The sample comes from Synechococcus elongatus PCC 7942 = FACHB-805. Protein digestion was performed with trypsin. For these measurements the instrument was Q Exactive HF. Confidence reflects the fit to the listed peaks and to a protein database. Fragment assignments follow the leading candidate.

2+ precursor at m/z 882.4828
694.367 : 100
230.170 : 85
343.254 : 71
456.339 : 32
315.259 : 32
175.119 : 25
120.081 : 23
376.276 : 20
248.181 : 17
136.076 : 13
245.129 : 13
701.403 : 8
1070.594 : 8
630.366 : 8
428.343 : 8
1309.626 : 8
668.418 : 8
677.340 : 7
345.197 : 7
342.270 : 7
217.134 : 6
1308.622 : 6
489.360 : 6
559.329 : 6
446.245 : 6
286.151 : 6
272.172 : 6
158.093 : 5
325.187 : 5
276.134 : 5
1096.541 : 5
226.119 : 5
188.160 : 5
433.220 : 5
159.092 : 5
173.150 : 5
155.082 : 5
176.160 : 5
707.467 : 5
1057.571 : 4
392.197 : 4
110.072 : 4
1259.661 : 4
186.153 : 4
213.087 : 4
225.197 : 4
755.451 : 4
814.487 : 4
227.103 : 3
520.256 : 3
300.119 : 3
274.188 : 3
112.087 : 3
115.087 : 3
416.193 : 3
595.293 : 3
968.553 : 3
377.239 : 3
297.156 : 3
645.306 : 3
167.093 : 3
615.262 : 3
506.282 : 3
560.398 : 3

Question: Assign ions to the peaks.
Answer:
175.119: y1
694.367: y5
1096.541: y9
1308.622: y11
343.254: b1
456.339: b2
668.418: b4
755.451: b5
1070.594: b8
158.093: y1-NH3
286.151: y2-NH3
433.220: y3-NH3
677.340: y5-NH3
315.259: a1
428.343: a2
213.087: PD internal
217.134: PF-CO internal
245.129: PF internal
276.134: FQ internal
300.119: PDS internal
392.197: PFF internal
520.256: PFFQ internal
615.262: PDSVTD internal
112.087: Imm-R-NH3
120.081: Imm-F
230.170: whole tag
1309.626: y11 iso1

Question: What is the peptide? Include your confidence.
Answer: {"[TMT6plex]-IIPDSVTDPFFQR": 0.99}

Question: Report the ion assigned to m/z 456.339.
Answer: mz=456.339; ion=b2; description=the first 2 residues (II), charge 1+

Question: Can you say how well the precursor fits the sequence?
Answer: Taking 882.4801 as the calculated m/z, the error equals +3.0 ppm.